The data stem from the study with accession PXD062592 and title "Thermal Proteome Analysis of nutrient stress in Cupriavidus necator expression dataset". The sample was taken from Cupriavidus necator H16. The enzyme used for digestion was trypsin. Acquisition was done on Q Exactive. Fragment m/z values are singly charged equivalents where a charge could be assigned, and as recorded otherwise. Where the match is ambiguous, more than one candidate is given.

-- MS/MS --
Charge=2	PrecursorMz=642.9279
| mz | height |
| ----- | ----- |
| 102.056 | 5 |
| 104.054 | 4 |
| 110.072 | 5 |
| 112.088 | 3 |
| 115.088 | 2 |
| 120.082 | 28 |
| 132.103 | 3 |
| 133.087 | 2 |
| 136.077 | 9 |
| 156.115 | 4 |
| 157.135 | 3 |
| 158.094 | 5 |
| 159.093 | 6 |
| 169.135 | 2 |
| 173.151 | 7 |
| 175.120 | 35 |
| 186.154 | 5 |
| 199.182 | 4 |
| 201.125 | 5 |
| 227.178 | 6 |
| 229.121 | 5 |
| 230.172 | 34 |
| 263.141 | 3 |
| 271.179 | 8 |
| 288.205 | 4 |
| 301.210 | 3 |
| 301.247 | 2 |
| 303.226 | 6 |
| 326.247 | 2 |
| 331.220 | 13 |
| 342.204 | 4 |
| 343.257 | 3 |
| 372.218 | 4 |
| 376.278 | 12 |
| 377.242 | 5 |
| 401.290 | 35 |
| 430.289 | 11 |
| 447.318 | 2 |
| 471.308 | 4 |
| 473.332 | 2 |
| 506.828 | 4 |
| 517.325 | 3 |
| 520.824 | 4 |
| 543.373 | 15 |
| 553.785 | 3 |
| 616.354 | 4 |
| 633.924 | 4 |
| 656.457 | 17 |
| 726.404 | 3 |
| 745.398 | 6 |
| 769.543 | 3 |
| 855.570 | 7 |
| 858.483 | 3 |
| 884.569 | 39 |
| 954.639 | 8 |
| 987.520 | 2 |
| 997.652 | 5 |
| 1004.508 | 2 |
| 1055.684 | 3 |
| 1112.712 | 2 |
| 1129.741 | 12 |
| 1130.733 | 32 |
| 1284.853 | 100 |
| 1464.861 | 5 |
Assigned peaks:
| m/z | ion |
|---|---|
| 175.120 | y1 |
| 288.205 | y2 |
| 401.290 | y3 |
| 855.570 | y7 |
| 954.639 | y8 |
| 331.220 | b1 |
| 430.289 | b2 |
| 543.373 | b3 |
| 656.457 | b4 |
| 769.543 | b5 |
| 884.569 | b6 |
| 997.652 | b7 |
| 158.094 | y1-17 |
| 271.179 | y2-17 |
| 303.226 | a1 |
| 633.924 | parent-18^2 |
| 1284.853 | parent |
| 326.247 | VLL internal |
| 342.204 | LLD internal |
| 112.088 | Imm-R-17 |
| 230.172 | tag ion |
Peptide matches:
  [+229.1629]-TVLLLDILR, probability 0.99
PTMs: a TMT 6/10/11-plex tag on the N-terminus; Monoisotopic mass: 1283.8380 Da; Bonds covered: 8 of 8; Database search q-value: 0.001; Taxon: Cupriavidus necator; Neutral mass: 1283.841 Da